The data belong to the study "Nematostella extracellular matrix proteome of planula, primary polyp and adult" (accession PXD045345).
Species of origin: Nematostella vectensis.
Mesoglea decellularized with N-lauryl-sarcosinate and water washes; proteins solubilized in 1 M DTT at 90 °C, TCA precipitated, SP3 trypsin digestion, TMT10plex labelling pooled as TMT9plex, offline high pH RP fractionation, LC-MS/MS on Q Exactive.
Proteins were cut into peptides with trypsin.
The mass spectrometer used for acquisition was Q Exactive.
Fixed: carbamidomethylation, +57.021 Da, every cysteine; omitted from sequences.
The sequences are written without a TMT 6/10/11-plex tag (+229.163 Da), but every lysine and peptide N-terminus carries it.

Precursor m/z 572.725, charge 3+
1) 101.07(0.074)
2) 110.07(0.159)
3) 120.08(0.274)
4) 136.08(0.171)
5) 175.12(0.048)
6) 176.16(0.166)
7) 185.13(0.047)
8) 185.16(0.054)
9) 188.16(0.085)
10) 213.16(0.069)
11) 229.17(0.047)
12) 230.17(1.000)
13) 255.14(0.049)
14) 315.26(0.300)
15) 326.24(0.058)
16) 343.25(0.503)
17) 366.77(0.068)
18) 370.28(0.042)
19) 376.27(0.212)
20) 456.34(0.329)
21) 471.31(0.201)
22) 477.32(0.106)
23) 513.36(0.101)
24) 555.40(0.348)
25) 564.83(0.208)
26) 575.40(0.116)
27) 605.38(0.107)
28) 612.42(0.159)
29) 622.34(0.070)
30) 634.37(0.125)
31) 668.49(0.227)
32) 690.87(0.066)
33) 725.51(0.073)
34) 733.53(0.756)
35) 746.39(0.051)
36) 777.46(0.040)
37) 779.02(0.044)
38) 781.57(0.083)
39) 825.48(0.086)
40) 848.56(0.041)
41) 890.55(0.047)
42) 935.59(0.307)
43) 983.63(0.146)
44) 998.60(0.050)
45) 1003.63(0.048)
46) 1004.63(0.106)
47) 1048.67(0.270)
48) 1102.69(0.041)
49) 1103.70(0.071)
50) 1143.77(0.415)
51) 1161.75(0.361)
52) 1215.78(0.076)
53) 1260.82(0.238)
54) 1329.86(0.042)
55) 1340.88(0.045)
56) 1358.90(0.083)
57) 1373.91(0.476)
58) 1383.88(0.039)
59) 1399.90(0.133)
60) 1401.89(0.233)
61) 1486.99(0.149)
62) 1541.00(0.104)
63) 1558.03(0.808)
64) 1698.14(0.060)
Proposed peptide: ILVIISDKK
Chance of being right: 99%
Modified residues: only the fixed ones | Molecular formula: C72[13C]12H149N14[15N]3O19 | Matched intensity: 52% | Bond coverage: 8 of 8
Interpreted peaks: y1 at 376.27; y2 at 733.53; y3 at 848.56; y4 at 935.59; y5 at 1048.67; y6 at 1161.75; y7 at 1260.82; y8 at 1373.91; b1 at 343.25; b2 at 456.34; b3 at 555.40; b4 at 668.49; b5 at 781.57; b7 at 983.63; b8 at 1340.88; a1 at 315.26; int LV-CO at 185.16; int LV at 213.16; int LVI at 326.24; whole tag at 230.17